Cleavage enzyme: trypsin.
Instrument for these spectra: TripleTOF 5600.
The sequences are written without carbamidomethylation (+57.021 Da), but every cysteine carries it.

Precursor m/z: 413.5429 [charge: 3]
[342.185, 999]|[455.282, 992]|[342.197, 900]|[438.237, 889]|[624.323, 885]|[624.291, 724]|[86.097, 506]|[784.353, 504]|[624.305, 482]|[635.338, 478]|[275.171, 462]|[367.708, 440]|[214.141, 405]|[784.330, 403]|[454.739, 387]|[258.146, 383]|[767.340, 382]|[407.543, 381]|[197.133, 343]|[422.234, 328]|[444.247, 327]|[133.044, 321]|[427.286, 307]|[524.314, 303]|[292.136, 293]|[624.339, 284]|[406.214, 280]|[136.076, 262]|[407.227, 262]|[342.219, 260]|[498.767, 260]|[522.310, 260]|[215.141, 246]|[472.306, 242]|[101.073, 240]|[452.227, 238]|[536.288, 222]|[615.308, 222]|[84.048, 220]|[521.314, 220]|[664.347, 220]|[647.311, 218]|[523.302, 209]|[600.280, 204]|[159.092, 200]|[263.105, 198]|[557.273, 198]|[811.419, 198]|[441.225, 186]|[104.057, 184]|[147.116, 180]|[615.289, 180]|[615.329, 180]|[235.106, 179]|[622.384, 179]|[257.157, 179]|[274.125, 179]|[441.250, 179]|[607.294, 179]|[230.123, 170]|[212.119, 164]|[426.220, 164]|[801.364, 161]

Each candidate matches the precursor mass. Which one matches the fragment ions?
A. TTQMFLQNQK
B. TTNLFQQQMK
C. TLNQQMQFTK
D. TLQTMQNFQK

Best fit: D
Matched b and y ions by option: 3 for A, 2 for B, 2 for C and 6 for D.

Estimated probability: 98%
Fragment annotation:
m/z 86.097: imm(L/I)
m/z 275.171: y2
m/z 258.146: y2-NH3
m/z 407.543: p-H2O^3
m/z 197.133: b2-H2O
m/z 444.247: b4
m/z 215.141: b2
m/z 536.288: y4
m/z 664.347: y5
m/z 647.311: y5-NH3
m/z 557.273: b5-H2O
m/z 147.116: y1
Apparently also in the isolation window: RGQICWYQK (3+), giving y3 438.237, b5 615.308, y4 624.323, y5 784.353